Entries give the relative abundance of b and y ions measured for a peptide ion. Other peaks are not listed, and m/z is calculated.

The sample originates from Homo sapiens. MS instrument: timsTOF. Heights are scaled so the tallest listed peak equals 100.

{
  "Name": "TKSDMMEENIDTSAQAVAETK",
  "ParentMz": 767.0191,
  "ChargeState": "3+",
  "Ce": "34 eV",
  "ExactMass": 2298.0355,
  "peak_mz": [377.203,409.224,448.240,476.691,533.713,547.309,563.249,590.255,618.346,746.404,817.441,823.332,876.874,904.473,952.375,1005.521,1066.418,1120.548,1179.502,1395.577,1553.646],
  "ab": [36,77,100,62,30,55,38,82,73,24,25,29,48,48,45,15,48,52,41,40,24],
  "label": ["y3","y8++","y4","b8++","b9++","y5","b5","b10++","y6","y7","y8","b7","b16++","y9","b8","y10","b9","y11","b10","b12","b14"]
}

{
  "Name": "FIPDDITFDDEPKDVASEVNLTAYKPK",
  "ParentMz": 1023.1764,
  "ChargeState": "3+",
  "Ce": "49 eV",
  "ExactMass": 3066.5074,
  "peak_mz": [588.266,606.361,707.409,767.359,820.493,880.483,934.536,1002.518,1033.604,1060.031,1179.521,1184.089,1298.145,1348.634,1404.185],
  "ab": [43,52,61,83,46,86,37,47,56,25,100,38,83,37,63],
  "label": ["b5","y5","y6","b13++","y7","y16++","y8","y18++","y9","y19++","b10","y21++","y23++","b24++","y25++"]
}

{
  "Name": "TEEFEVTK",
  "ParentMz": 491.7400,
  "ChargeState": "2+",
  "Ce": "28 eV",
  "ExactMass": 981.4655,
  "peak_mz": [347.229,476.271,623.340,735.320,752.383,881.425],
  "ab": [47,35,28,27,100,17],
  "label": ["y3","y4","y5","b6","y6","y7"]
}

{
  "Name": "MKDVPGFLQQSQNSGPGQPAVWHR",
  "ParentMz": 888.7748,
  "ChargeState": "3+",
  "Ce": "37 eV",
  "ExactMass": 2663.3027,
  "peak_mz": [312.178,375.170,474.238,498.257,596.305,597.326,765.415,775.381,824.901,888.465,1096.043,1203.091,1305.645],
  "ab": [59,69,72,50,69,54,40,32,52,35,65,100,30],
  "label": ["y2","b3","b4","y3","y11++","y4","y6","b7","y15++","b8","y20++","y22++","y12"]
}

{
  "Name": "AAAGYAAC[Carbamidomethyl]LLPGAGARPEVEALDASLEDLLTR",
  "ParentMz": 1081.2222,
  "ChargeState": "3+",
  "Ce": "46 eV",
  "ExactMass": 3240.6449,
  "peak_mz": [434.203,576.278,849.392,859.488,962.476,963.481,1063.558,1140.595,1197.137],
  "ab": [48,41,68,11,43,27,63,44,100],
  "label": ["b5","b7","b9","y7","b10","b20++","y20++","y22++","y23++"]
}

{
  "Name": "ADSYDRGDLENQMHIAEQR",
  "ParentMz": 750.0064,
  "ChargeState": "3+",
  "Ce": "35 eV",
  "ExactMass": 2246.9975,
  "peak_mz": [303.178,503.257,506.753,552.194,563.775,616.341,682.789,684.838,753.400,816.839,873.381,880.343,884.441,908.900,993.427,1122.470],
  "ab": [48,36,56,46,54,100,67,58,15,43,17,37,32,35,33,46],
  "label": ["y2","y4","y8++","b5","y9++","y5","b12++","y11++","y6","b14++","b15++","b8","y7","b16++","b9","b10"]
}

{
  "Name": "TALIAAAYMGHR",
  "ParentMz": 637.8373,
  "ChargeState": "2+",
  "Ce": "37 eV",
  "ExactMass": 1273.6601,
  "peak_mz": [500.240,612.372,734.340,805.377,876.414,963.497,1102.583],
  "ab": [35,26,80,100,25,50,8],
  "label": ["y4","b7","y6","y7","y8","b10","y10"]
}

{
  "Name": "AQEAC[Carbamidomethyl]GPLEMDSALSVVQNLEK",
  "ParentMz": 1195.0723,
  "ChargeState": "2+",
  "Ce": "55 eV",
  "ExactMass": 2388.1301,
  "peak_mz": [276.155,329.146,389.239,400.183,503.282,560.213,617.235,631.341,730.409,827.372,829.478,916.510,956.414,1029.594,1087.455,1187.663,1202.482,1302.690,1360.551,1433.730,1473.635,1560.667,1659.735],
  "ab": [54,45,40,19,42,19,40,100,40,46,48,50,38,36,26,17,30,27,25,13,28,52,32],
  "label": ["y2","b3","y3","b4","y4","b5","b6","y5","y6","b8","y7","y8","b9","y9","b10","y11","b11","y12","b13","y13","b14","b15","b16"]
}

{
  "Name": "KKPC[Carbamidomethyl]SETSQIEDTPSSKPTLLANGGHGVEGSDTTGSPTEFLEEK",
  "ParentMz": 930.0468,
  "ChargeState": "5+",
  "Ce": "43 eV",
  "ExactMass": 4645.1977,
  "peak_mz": [405.198,459.721,496.750,523.750,580.292,644.814,665.350,702.327,752.851,794.393,831.403,888.409,895.441,992.494,1046.494,1079.526,1136.547],
  "ab": [14,40,100,72,59,47,66,33,74,41,26,53,23,62,23,30,30],
  "label": ["y3","b8++","y8++","b9++","b10++","b11++","y5","b12++","b13++","y6","b7","b16++","y7","y8","b9","y9","y10"]
}

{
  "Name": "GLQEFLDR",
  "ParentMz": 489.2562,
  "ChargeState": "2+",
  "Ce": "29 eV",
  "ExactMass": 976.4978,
  "peak_mz": [175.119,290.146,299.171,403.230,428.214,550.298,679.341,807.400],
  "ab": [35,37,28,29,8,41,100,77],
  "label": ["y1","y2","b3","y3","b4","y4","y5","y6"]
}

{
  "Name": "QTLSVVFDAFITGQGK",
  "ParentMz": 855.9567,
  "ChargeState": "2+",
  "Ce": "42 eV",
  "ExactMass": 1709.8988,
  "peak_mz": [430.230,490.262,529.298,628.366,750.414,821.452,890.462,936.479,961.499,1083.547,1182.615,1379.721],
  "ab": [100,78,68,39,42,68,56,39,54,71,53,64],
  "label": ["b4","y5","b5","b6","y7","y8","b8","y9","b9","y10","y11","b13"]
}